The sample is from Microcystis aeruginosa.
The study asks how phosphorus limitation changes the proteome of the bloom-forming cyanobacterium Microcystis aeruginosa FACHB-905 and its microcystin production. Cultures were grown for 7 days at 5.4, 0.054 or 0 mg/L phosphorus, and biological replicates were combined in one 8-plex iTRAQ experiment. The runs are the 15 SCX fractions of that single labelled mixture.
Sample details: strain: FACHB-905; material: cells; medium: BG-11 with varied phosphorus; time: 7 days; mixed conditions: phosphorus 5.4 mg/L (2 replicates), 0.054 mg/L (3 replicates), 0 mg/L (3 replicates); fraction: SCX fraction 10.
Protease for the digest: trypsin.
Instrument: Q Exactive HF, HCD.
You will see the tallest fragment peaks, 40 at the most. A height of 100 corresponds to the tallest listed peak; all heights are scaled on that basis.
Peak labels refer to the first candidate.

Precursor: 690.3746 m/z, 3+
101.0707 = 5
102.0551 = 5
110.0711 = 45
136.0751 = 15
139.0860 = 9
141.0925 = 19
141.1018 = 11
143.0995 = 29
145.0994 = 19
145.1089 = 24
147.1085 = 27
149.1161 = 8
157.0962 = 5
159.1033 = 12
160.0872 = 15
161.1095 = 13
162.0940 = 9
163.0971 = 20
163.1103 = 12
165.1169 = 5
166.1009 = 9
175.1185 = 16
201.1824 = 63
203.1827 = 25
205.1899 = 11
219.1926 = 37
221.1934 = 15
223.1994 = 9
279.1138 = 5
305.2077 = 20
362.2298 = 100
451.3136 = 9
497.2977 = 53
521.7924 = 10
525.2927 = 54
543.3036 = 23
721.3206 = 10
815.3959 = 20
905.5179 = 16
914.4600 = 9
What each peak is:
175.1185  y1 +R
815.3959  y7
914.4600  y8 +V
905.5179  b6
521.7924  b7^2 +H
101.0707  immonium Q
102.0551  immonium E
110.0711  immonium H
Peptide call: [iTRAQ8plex]-TIATVDHIVPTENQAR (uncertain, 55%)
Neutral mass: 2068.102 Da